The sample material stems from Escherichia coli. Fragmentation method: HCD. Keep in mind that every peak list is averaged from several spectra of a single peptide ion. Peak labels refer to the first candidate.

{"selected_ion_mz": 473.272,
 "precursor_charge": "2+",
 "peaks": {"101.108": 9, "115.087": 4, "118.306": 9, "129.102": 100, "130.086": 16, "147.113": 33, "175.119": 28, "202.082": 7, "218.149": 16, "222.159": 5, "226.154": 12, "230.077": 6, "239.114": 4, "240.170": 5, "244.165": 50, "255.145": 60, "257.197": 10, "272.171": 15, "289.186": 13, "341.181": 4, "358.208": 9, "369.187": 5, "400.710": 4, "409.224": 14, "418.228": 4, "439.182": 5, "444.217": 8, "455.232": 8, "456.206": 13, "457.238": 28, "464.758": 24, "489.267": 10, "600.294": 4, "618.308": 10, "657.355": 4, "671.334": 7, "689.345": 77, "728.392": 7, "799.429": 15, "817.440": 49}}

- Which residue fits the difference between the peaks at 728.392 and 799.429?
  Observed difference: 71.037. Matching residue: alanine (A). Residue mass: 71.037.

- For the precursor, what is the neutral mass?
  Evaluating 2 × (m/z − 1.00728) gives 944.529 Da.

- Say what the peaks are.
  147.113: y1
218.149: y2
289.186: y3
418.228: y4
489.267: y5
618.308: y6
689.345: y7
817.440: y8
409.224: y8++
257.197: b2
657.355: b6
728.392: b7
799.429: b8
129.102: y1-H2O
130.086: y1-NH3
600.294: y6-H2O
671.334: y7-H2O
400.710: y8-NH3++
240.170: b2-NH3
101.108: a1
464.758: precursor-NH3++

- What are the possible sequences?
  1. KKAEAEAAK - 99%

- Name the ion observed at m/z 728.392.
  At m/z 728.392 the ion is b7, which denotes the first 7 residues (KKAEAEA), charge 1+.

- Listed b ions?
  b2, b6, b7 and b8.

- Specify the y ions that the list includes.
  y1, y2, y3, y4, y5, y6, y7 and y8.

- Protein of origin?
  Tol-Pal system protein TolA (tolA, P19934), residues 169 to 177.